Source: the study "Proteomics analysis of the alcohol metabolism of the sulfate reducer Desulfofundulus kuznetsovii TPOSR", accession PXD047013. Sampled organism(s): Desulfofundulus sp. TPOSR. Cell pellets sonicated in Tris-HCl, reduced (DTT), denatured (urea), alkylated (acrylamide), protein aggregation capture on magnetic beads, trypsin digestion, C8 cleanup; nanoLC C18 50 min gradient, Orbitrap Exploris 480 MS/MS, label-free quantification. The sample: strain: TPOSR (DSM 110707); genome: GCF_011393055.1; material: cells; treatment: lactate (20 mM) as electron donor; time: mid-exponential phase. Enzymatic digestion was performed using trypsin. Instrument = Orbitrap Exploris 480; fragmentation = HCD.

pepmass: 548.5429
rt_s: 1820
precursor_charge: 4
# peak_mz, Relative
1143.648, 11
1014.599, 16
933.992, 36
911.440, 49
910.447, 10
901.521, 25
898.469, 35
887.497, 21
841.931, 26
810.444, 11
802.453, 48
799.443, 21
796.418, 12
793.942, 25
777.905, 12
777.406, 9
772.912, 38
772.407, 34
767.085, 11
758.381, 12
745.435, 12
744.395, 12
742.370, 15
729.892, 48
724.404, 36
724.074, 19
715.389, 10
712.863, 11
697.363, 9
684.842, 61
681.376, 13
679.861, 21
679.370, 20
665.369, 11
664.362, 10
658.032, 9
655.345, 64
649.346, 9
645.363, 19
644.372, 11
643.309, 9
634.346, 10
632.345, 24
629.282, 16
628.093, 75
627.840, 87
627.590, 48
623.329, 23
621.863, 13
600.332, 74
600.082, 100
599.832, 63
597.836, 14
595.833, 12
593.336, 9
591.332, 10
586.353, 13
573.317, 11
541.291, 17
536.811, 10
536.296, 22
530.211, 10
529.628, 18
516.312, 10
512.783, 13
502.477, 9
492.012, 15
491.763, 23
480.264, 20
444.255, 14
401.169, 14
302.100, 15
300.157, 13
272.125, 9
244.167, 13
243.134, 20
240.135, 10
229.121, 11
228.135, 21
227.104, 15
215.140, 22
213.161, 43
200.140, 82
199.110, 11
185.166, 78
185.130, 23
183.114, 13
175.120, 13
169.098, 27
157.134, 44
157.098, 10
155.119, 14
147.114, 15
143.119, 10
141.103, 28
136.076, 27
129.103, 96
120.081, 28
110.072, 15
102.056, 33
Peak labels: 102.056 (immonium E), 120.081 (immonium F), 129.103 (y1-H2O), 136.076 (immonium Y), 147.114 (y1), 200.140 (a2), 228.135 (b2), 491.763 (y17++++), 492.012 (y17++++ isotope), 644.372 (y6), 655.345 (y17+++), 777.406 (y13++), 777.905 (y13++ isotope), 841.931 (y14++), 898.469 (y15++), 901.521 (y8-H2O), 933.992 (y16++)
ID: NLPALEEGERYFKSPEIAK
Confidence: 0.90
Also possible: none close
Modified residues: none
Elemental formula: C99H155N25O31
Explained intensity: 23%
Cleavages seen: 7 of 18
Protein: Uncharacterized conserved protein, DUF169 family (SAMN02745219_02339, A0A1M6IIP1)
Measured neutral mass: 2190.142 Da
Stretches of unproven order: N1-L2, E7-K13, S14-A18